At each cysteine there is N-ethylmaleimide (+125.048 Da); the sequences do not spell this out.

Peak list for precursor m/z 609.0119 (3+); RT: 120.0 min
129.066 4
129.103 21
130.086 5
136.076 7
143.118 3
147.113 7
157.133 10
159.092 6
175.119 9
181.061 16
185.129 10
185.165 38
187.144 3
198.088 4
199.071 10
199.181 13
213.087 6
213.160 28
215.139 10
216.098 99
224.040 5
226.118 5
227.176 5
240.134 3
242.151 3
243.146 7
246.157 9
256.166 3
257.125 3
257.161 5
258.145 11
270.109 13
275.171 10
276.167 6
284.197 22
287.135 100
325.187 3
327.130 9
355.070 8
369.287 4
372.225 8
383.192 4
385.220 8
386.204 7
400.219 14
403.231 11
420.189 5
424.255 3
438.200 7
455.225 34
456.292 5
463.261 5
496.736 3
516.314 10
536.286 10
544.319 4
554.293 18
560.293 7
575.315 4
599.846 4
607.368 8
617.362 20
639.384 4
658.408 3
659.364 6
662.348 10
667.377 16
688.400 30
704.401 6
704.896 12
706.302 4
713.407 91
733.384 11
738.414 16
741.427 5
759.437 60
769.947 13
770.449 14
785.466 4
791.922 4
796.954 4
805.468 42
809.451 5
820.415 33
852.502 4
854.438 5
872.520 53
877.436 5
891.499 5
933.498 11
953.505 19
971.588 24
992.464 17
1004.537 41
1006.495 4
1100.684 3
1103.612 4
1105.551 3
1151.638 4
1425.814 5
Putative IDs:
1. SQALPDNKVIAATLQQK (confidence 99%)
PTMs: none; Error: +1.8 ppm; Explained intensity: 73%; Stretches of unproven order: S1-Q2, P5-D6, N7-K8
Fragment ions: b3 at 287.135; b2 at 216.098; y13++ at 713.407; y7 at 759.437; y8 at 872.520; y15++ at 805.468; int. VI-CO at 185.165; int. PDNK at 455.225; y6 at 688.400; int. VI at 213.160; y9 at 971.588; int. VIA at 284.197; y1-H2O at 129.103; y5 at 617.362; b9 at 953.505; int. PDNKV at 554.293; int. PDNKVI at 667.377; b4 at 400.219; y14++ isotope at 770.449; y14++ at 769.947; b3-NH3 at 270.109; y13-NH3++ at 704.896; y3 at 403.231; y2-NH3 at 258.145; int. AL-CO at 157.133; y2 at 275.171; int. AL at 185.129; y4 at 516.314; b2-NH3 at 199.071; int. TL at 215.139; int. PDN at 327.130; y3-H2O at 385.220; y11++ at 607.368; a4 at 372.225; y3-NH3 at 386.204; y1 at 147.113; int. NK at 243.146; y13-H2O++ at 704.401; int. PD at 213.087; y7-H2O at 741.427; y13 at 1425.814; y2-H2O at 257.161; b8 at 854.438; y1-NH3 at 130.086; b4-NH3 at 383.192; y15-NH3++ at 796.954; b2-H2O at 198.088; int. QQ at 257.125; int. LQ at 242.151; int. TL-CO at 187.144; int. IAA at 256.166

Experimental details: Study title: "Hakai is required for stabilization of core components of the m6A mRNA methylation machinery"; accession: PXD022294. The biological source of the sample is Drosophila melanogaster. Conditions of this sample: strain: S2R+; material: cells; genotype: control knockdown (lacZ dsRNA). Protease for the digest: trypsin. The mass spectrometer used was Q Exactive Plus, with HCD as the fragmentation method.